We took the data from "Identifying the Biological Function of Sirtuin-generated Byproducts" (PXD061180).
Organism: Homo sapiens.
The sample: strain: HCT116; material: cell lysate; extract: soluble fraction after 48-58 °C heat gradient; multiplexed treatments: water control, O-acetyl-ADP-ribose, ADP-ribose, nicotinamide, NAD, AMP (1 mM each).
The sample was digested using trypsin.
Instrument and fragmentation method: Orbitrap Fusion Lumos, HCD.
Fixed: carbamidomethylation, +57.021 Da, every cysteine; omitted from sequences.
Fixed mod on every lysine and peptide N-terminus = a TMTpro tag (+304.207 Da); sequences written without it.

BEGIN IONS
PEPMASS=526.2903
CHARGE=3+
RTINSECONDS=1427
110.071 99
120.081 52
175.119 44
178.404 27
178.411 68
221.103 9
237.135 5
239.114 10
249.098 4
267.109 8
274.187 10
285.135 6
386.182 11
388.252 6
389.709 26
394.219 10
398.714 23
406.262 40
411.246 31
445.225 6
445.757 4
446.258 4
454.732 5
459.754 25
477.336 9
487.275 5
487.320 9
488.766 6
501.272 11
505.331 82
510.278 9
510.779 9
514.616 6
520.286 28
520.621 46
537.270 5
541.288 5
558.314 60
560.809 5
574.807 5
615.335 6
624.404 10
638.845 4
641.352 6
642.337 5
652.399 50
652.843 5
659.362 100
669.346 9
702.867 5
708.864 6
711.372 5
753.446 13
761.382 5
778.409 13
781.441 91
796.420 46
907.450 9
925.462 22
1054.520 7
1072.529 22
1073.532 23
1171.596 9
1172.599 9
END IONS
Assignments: 110.071 (imm. H), 120.081 (imm. F), 175.119 (y1), 221.103 (internal HT-18), 237.135 (internal HV), 239.114 (internal HT), 249.098 (internal EH-18), 267.109 (internal EH), 274.187 (y2), 285.135 (internal FH), 386.182 (internal HTF), 389.709 (y6-18^2), 394.219 (y3-17), 398.714 (y6^2), 406.262 (b1), 411.246 (y3), 459.754 (b5^2), 477.336 (a2), 487.320 (b2-18), 501.272 (b6-18^2), 505.331 (b2), 510.278 (b6^2), 510.779 (b6^2 isotope), 520.286 (p-18^3), 520.621 (p-18^3 isotope), 541.288 (y4-17), 558.314 (y4), 574.807 (b7-18^2), 624.404 (a3), 641.352 (y5-18), 642.337 (y5-17), 652.399 (b3), 659.362 (y5), 753.446 (a4), 778.409 (y6-18), 781.441 (b4), 796.420 (y6), 907.450 (y7-18), 925.462 (y7), 1054.520 (y8-18), 1072.529 (y8), 1073.532 (y8 isotope), 1171.596 (y9), 1172.599 (y9 isotope)
Top hit: TVFEHTFHVR (high, 99%)
Modified residues: only the fixed ones
Elemental formula: C67[13C]7H110N18[15N]2O18
Calculated monoisotopic mass: 1575.8483 Da
Precursor error: +0.5 ppm
Bond coverage: 9 of 9
Source protein: Glycine--tRNA ligase (GARS1, P41250)
Position in protein: 587-596
Protein's organism: Homo sapiens
Neutral mass: 1575.849 Da
Peptide ends: one end was not made by the enzyme